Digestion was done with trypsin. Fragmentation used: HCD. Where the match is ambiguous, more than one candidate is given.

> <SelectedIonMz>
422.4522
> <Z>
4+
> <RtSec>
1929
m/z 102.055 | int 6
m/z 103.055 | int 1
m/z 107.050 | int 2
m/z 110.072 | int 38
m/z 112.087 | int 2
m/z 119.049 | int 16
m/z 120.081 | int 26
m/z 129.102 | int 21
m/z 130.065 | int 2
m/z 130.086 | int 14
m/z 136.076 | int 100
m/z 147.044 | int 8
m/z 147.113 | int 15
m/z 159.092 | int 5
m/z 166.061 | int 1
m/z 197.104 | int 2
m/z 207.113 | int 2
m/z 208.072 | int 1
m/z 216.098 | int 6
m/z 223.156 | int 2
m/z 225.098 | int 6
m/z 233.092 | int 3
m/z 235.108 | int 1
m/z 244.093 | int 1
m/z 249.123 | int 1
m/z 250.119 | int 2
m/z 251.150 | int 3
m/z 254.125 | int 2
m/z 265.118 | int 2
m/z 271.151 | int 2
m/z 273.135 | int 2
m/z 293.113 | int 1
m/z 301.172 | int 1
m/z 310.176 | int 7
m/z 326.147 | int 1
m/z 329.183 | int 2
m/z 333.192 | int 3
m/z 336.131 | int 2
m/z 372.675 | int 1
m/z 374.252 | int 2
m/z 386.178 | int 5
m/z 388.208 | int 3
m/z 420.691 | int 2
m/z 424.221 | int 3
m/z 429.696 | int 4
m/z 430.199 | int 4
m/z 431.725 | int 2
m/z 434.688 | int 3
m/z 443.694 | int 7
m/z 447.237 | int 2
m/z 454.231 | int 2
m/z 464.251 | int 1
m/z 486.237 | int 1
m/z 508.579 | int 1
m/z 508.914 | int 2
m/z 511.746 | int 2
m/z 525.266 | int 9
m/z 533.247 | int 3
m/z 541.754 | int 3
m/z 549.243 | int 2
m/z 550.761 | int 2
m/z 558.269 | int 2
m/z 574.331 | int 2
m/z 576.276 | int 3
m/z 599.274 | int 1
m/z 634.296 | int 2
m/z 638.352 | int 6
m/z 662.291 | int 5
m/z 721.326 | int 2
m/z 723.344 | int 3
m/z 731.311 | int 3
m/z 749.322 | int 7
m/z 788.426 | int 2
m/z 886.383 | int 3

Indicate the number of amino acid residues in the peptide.
Residues: 13.

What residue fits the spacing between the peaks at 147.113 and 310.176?
Peak-to-peak difference 163.063; matches tyrosine (Y), residue mass 163.063.

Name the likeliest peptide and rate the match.
* YNRDFESHITNYK (99%)

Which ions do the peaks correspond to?
102.055 imm E; 110.072 imm H; 112.087 imm R-NH3; 120.081 imm F; 129.102 y1-H2O; 130.086 y1-NH3; 136.076 imm Y; 147.113 y1; 197.104 int(SH-CO); 216.098 int(TN); 223.156 int(HI-CO); 225.098 int(SH); 250.119 a2; 251.150 int(HI); 271.151 int(NR); 310.176 y2; 329.183 int(ITN); 386.178 int(NRD); 388.208 y6 2+; 424.221 y3; 431.725 y7 2+; 508.579 y12 3+; 508.914 y12 3+ isotope; 525.266 y4; 533.247 int(NRDF); 549.243 b4; 638.352 y5

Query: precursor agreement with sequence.
With a calculated m/z of 422.4522, the error comes to -0.1 ppm.